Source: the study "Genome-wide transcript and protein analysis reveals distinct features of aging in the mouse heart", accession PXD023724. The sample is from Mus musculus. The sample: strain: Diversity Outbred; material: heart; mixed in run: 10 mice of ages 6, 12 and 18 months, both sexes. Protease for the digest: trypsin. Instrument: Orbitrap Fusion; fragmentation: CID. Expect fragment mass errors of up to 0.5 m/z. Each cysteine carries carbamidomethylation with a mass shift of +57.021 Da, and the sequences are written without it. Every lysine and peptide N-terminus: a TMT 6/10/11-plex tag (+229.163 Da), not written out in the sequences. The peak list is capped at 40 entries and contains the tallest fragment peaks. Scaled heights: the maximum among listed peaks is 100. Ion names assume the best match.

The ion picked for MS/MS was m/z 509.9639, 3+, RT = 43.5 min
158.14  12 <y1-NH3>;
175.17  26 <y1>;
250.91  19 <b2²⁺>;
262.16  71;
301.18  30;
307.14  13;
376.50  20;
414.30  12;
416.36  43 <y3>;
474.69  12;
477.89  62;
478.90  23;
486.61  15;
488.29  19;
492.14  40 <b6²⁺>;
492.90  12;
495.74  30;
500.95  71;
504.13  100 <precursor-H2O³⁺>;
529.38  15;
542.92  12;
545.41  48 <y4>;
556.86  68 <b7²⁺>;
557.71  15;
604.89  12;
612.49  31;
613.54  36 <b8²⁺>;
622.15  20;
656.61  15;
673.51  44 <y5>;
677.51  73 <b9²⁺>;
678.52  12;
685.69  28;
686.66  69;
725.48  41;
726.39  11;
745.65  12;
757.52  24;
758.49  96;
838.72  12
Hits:
1) NREILQEIQR - 99%
Error: -2.2 ppm
Neutral mass: 1526.870 Da
Residues whose order the peaks leave open: N1-R2, E3-L5